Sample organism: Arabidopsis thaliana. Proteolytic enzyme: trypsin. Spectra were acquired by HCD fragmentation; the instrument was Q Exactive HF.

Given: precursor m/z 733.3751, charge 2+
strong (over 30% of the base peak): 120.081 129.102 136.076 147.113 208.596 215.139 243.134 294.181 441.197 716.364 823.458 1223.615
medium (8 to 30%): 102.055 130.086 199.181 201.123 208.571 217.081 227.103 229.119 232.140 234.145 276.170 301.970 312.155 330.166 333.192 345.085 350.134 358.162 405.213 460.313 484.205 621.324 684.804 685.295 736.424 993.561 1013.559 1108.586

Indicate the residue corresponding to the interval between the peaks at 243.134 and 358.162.
Measured gap 115.028 versus residue mass 115.027: a match to aspartate (D).

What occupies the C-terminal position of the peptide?
K, lysine.

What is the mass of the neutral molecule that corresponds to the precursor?
1464.736 Da [(m/z − 1.00728) × 2].

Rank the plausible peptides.
* LEDN[Deamidated]GISFELISK	very strong, 99%

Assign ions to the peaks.
147.11 (y1); 234.15 (y2); 460.31 (y4); 736.42 (y6); 823.46 (y7); 993.56 (y9); 1108.59 (y10); 1223.62 (y11); 243.13 (b2); 358.16 (b3); 129.10 (y1-H2O); 130.09 (y1-NH3); 215.14 (a2); 330.17 (a3); 201.12 (int(IS)); 405.21 (int(GISF)); 102.06 (imm(E)); 120.08 (imm(F))

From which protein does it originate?
Probable mitochondrial saccharopine dehydrogenase-like oxidoreductase At5g39410 (At5g39410, Q8LGI2), residues 437 to 449 (not unique: other genes encoding it, 3).

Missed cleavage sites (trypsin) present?
The peptide contains none.

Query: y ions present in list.
y1, y2, y4, y6, y7, y9, y10 and y11.

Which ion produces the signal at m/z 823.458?
It is y7 at m/z 823.458: the last 7 residues (SFELISK), charge 1+.